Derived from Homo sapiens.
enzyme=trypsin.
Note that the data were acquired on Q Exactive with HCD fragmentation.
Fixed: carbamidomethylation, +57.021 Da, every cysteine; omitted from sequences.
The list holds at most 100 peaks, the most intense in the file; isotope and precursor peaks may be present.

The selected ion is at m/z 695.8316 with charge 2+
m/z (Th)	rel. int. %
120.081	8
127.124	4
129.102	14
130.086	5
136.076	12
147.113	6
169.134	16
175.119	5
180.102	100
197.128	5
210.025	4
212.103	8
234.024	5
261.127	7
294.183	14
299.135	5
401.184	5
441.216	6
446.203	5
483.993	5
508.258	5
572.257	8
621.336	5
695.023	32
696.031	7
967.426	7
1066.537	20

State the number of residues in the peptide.
Its length is 11 residues.

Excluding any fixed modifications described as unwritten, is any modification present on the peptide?
Yes, this peptide has oxidation on M2 and oxidation on M9.

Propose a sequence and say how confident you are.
{"IM(+15.99)PNSFIMM(+15.99)FK": "90%", "IM(+15.99)PNSFIM(+15.99)MFK": "10%"}
The peaks do not settle the modification site.

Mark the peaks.
1066.537 [y(9)-CH4SO+], 129.102 [y(1)-H2O+], 294.183 [y(2)+], 572.257 [y(4)+], 120.081 [F immonium], 261.127 [b(2)+], 441.216 [y(3)+], 147.113 [y(1)+], 197.128 [b(2)-CH4SO+], 130.086 [y(1)-NH3+], 508.258 [y(4)-CH4SO+]